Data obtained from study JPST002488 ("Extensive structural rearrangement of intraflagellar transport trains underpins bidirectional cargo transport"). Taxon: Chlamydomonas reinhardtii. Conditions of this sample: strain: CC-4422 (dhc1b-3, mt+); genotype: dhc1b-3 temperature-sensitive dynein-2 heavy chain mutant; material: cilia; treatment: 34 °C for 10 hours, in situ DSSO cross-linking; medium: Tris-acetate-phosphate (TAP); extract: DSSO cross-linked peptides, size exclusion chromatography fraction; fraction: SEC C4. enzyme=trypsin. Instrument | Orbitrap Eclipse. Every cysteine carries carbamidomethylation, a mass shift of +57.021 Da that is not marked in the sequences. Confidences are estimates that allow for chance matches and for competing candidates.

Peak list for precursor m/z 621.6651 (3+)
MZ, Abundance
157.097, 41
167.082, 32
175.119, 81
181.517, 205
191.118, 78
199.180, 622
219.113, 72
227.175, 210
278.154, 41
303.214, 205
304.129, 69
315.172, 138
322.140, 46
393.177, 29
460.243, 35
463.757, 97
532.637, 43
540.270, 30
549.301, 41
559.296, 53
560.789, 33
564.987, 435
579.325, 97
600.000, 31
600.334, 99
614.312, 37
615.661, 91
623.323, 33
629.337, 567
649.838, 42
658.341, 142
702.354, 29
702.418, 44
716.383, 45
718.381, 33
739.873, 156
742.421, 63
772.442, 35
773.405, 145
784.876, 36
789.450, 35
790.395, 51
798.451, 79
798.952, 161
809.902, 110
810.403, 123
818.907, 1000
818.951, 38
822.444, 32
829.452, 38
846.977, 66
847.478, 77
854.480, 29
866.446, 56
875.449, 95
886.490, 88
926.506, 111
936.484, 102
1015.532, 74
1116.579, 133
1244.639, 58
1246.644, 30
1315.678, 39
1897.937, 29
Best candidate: IIGTYAQTELGHGTFVR [99%]
PTMs: none
Precursor mass error: +2.6 ppm
Bond coverage: 13 of 16
Source protein: Acyl-coenzyme A oxidase (CHLRE_16g689050v5, A0A2K3CU56)
Protein's organism: Chlamydomonas reinhardtii
Observed mass: 1861.973 Da
Identified fragments: {"y15(2+)": 818.907, "a2": 199.180, "b2": 227.175, "y13(2+)": 739.873, "y7": 773.405, "y12(2+)": 658.341, "y10": 1116.579, "y15-18(2+) isotope": 810.403, "y15-18(2+)": 809.902, "y5": 579.325, "y16(2+)": 875.449, "precursor-18(3+)": 615.661, "y8": 886.490, "y1": 175.119, "y9": 1015.532, "int GTY-18": 304.129, "y11": 1244.639, "y16-18(2+)": 866.446, "y14(2+)": 790.395, "int GTY": 322.140, "y6": 716.383, "y12": 1315.678, "y11-17(2+)": 614.312, "int GTYA": 393.177}
Probable co-eluting peptide: AFIKLESM[Oxidation]PSIPNDKR [z=3] - b2 219.113, y2 303.214, y5 629.337, b6 702.418, y6 742.421, b7 789.450, y7 829.452, y8 926.506, b8 936.484